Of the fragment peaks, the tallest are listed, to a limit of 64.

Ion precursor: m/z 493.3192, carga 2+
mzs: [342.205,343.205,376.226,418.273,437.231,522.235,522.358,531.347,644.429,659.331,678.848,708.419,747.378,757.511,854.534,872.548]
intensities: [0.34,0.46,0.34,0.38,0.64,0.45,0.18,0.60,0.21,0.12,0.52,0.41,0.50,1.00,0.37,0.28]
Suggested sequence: LDLILASLK, almost certain, 99%
PTMs: none
Elemental formula: C46H84N10O13
Explained intensity: 53%
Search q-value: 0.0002
Source protein: Mechanosensitive ion channel protein MscS (BKM63_11355, A0A1J7CRE8)
Species: Flavobacterium johnsoniae
Order taken from the database: A6-K9
Peak labels: 418.27 y4; 531.35 y5; 644.43 y6; 757.51 y7; 872.55 y8; 342.21 b3; 854.53 y8-H2O; 708.42 b7-H2O

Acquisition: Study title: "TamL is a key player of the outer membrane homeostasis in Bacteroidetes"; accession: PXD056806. Sample source (organism): Flavobacterium johnsoniae. Sample details: medium: CYE medium. Proteins were digested with trypsin. Instrument used: timsTOF Pro.